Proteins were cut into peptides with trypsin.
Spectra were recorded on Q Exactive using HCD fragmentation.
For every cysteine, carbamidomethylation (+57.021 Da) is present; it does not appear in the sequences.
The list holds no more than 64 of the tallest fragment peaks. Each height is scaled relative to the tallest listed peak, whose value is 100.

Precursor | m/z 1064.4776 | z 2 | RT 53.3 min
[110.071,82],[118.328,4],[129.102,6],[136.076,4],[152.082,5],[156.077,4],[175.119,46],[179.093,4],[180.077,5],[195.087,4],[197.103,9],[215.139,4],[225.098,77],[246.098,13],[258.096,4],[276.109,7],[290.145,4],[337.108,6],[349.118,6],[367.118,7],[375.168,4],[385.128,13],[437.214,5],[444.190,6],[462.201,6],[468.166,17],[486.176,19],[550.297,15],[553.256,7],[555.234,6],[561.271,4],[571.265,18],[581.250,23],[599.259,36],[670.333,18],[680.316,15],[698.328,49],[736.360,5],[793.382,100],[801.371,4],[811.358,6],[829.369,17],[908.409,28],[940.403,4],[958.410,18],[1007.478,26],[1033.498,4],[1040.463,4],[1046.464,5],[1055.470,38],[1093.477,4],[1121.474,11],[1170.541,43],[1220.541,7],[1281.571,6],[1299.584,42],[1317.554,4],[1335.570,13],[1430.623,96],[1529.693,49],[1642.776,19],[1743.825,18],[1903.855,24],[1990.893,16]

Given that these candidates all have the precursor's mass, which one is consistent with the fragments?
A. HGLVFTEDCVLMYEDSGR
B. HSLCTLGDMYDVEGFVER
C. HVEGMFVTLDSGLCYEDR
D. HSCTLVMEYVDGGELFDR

Option D: HSCTLVMEYVDGGELFDR. How many b and y ions does each candidate match? 3 for A, 8 for B, 3 for C and 26 for D.

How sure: very high
Annotation: y1 175.119, y2 290.145, y3 437.214, y4 550.297, y6 736.360, y7 793.382, y8 908.409, y9 1007.478, y10 1170.541, y11 1299.584, y12 1430.623, y13 1529.693, y14 1642.776, y15 1743.825, y16 1903.855, y17 1990.893, b2 225.098, b3 385.128, b4 486.176, b5 599.259, b6 698.328, b7 829.369, b8 958.410, b9 1121.474, b10 1220.541, b11 1335.570, y11-H2O 1281.571, b3-H2O 367.118, b4-H2O 468.166, b5-H2O 581.250, b6-H2O 680.316, b7-H2O 811.358, b8-H2O 940.403, b11-H2O 1317.554, a2 197.103, a5 571.265, a6 670.333, a7 801.371, a9 1093.477, prec-H2O²⁺ 1055.470, int. TL 215.139, int. SCT 349.118, int. CTL 375.168, int. SCTL 462.201, imm H 110.071, imm Y 136.076